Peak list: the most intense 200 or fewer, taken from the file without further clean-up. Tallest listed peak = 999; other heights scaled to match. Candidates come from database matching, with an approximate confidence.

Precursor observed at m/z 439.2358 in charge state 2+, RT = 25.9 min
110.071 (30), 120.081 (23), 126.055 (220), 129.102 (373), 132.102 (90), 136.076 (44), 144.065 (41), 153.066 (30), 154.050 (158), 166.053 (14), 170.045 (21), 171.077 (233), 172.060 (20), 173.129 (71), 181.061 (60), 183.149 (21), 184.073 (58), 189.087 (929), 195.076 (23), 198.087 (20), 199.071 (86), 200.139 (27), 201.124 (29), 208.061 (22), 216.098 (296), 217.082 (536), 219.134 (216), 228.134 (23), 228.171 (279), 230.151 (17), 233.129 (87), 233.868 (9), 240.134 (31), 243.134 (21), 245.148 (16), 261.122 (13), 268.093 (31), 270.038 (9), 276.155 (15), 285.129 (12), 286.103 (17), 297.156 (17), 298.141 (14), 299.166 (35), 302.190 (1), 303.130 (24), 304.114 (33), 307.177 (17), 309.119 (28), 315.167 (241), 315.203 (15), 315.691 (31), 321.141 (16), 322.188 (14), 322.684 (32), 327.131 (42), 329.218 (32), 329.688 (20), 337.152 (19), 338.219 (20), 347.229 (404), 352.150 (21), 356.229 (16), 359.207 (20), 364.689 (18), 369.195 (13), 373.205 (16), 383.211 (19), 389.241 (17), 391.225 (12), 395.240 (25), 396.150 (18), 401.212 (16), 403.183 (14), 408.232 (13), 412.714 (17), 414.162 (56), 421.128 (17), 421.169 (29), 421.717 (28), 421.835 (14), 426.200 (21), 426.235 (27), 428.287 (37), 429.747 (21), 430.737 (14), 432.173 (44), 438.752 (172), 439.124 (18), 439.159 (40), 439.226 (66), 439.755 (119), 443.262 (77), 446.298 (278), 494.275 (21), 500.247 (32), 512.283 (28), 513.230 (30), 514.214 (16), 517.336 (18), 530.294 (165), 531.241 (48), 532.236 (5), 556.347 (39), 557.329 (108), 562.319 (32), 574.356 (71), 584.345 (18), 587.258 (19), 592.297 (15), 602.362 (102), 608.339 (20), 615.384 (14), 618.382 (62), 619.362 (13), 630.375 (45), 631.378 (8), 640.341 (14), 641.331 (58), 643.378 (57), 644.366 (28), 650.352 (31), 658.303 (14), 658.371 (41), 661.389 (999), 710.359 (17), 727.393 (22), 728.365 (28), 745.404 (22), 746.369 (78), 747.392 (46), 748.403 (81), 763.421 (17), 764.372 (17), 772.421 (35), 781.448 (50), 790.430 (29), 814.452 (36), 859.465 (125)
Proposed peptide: SESQVKSL 99%
Matched intensity: 58% | Backbone bonds with an ion: 7 of 7 | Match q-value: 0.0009 | Species: Homo sapiens | Observed mass: 876.457 Da | Order not shown by the fragments: none
Fragment ions:
132.10 → y1
219.13 → y2
347.23 → y3
446.30 → y4
574.36 → y5
661.39 → y6
790.43 → y7
217.08 → b2
304.11 → b3
432.17 → b4
531.24 → b5
746.37 → b7
201.12 → y2-H2O
329.22 → y3-H2O
428.29 → y4-H2O
556.35 → y5-H2O
557.33 → y5-NH3
643.38 → y6-H2O
644.37 → y6-NH3
322.68 → y6-NH3++
772.42 → y7-H2O
199.07 → b2-H2O
286.10 → b3-H2O
414.16 → b4-H2O
513.23 → b5-H2O
514.21 → b5-NH3
641.33 → b6-H2O
728.37 → b7-H2O
189.09 → a2
198.09 → internal SQ-H2O
200.14 → internal QV-CO
216.10 → internal SQ
228.13 → internal QV
228.17 → internal VK
297.16 → internal SQV-H2O
315.17 → internal SQV
315.20 → internal VKS
356.23 → internal QVK
443.26 → internal SQVK

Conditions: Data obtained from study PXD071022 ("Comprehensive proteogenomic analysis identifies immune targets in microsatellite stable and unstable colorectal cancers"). The sample was taken from Homo sapiens. The sample: material: primary tumor tissue (large intestine); clinical group: colorectal adenocarcinoma; extract: HLA class I peptides (W6/32 immunoprecipitation). A protease was not used on the sample before the peptides were measured. MS instrument: Orbitrap Ascend.